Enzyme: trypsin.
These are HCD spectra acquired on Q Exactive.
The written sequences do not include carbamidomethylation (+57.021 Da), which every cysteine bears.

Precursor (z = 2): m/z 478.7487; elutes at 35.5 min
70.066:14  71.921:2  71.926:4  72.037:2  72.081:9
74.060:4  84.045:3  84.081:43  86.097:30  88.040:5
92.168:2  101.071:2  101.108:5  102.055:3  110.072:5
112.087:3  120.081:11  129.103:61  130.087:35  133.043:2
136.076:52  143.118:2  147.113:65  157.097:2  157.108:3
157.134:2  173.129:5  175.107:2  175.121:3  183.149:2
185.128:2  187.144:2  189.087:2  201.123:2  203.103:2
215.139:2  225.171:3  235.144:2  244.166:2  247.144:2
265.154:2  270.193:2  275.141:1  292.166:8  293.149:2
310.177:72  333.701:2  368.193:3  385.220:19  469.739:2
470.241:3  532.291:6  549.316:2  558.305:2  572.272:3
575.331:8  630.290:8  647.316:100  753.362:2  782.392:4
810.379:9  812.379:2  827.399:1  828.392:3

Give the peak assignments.
imm. K-NH3 84.081 | imm. L/I 86.097 | imm. D 88.040 | imm. K 101.108 | imm. R-NH3 112.087 | imm. F 120.081 | y1-H2O 129.103 | y1-NH3 130.087 | imm. Y 136.076 | y1 147.113 | b2 270.193 | y2-H2O 292.166 | y2-NH3 293.149 | y2 310.177 | b3-NH3 368.193 | b3 385.220 | prec-H2O^2+ 469.739 | b4 532.291 | y4 572.272 | b5-NH3 630.290 | b5 647.316 | b6 810.379

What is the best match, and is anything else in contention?
RLDFDYK
Certainty: firm